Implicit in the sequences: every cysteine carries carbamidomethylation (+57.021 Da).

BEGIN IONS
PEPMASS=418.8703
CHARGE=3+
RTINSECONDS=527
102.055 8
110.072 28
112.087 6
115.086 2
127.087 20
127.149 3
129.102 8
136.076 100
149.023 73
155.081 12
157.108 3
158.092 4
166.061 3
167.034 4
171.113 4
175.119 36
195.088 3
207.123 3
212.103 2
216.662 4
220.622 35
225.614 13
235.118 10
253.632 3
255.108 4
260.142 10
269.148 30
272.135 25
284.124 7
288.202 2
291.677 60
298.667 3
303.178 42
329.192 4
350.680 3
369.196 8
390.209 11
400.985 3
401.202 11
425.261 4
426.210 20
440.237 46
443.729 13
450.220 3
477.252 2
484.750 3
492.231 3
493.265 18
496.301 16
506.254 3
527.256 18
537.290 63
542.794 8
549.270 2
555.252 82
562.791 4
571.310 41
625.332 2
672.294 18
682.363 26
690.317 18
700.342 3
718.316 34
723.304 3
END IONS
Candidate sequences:
1) RDPGEYPHGAR | almost certain
Modified residues: none
Chemical formula: C53H79N19O17
Calculated monoisotopic mass: 1253.5901 Da
Error: -0.8 ppm
Matched intensity: 62%
Bonds covered: 7 of 10
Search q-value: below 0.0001
Protein's organism: Frankia alni
Neutral mass: 1253.589 Da
Order not shown by the fragments: R1-D2, P3-G4, G9-A10
Explained peaks: 175.119 is y1; 303.178 is y3; 440.237 is y4; 220.622 is y4²⁺; 537.290 is y5; 269.148 is y5²⁺; 350.680 is y6²⁺; 272.135 is b2; 426.210 is b4; 555.252 is b5; 718.316 is b6; 157.108 is y1-H2O; 158.092 is y1-NH3; 255.108 is b2-NH3; 527.256 is a5; 690.317 is a6; 127.087 is int PG-CO; 155.081 is int PG; 195.088 is int HG; 207.123 is int PH-CO; 235.118 is int PH; 284.124 is int PGE; 102.055 is immonium E; 110.072 is immonium H; 112.087 is immonium R-NH3; 136.076 is immonium Y

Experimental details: The biological material was derived from Frankia alni ACN14a. The sample: strain: ACN14a. Digest: trypsin. Measured on Q Exactive.